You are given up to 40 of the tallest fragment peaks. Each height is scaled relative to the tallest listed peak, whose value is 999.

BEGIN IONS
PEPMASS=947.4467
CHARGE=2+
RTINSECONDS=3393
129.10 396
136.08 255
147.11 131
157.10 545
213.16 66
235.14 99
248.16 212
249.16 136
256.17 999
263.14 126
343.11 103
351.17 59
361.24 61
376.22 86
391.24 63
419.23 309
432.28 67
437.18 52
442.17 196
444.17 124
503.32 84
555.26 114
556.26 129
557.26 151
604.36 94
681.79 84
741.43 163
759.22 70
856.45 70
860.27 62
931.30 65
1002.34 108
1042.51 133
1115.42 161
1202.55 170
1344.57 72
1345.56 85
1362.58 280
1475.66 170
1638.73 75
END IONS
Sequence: [Carbamyl]-IVYIC[Carbamidomethyl]C[Carbamidomethyl]GEDHTAALTK
Posterior probability: 99%
PTMs: carbamylation on the N-terminus, carbamidomethylation on C5 and carbamidomethylation on C6 | Molecular formula: C80H128N22O27S2 | Share of listed intensity explained: 76% | Backbone bonds with an ion: 14 of 15 | Protein: Probable E3 ubiquitin-protein ligase HERC4 (HERC4, Q5GLZ8) | Organism: Homo sapiens
Assigned peaks: 129.10 -> a1+ | 136.08 -> imm. Y | 147.11 -> y1+ | 157.10 -> b1+ | 235.14 -> VY-CO internal | 248.16 -> y2+ | 256.17 -> b2+ | 263.14 -> VY internal | 361.24 -> y3+ | 376.22 -> VYI internal | 391.24 -> a3+ | 419.23 -> b3+ | 432.28 -> y4+ | 437.18 -> YIC[Carbamidomethyl] internal | 503.32 -> y5+ | 604.36 -> y6+ | 681.79 -> y12++ | 741.43 -> y7+ | 856.45 -> y8+ | 1042.51 -> y10+ | 1202.55 -> y11+ | 1344.57 -> y12-H2O+ | 1345.56 -> y12-H2O+ iso1 | 1362.58 -> y12+ | 1475.66 -> y13+ | 1638.73 -> y14+

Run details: Source organism: Homo sapiens. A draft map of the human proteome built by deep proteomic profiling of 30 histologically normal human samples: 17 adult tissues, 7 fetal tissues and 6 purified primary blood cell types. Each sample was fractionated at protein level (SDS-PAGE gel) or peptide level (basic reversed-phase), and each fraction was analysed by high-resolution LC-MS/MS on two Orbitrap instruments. Experimental condition: clinical group: histologically normal; time: adult; material: CD4+ T cells; extract: basic reversed-phase peptide fractionation; method: basic reversed-phase fractionation, LTQ Orbitrap Elite; fraction: 11. The protein sample was treated with trypsin for digestion. The method of fragmentation was HCD.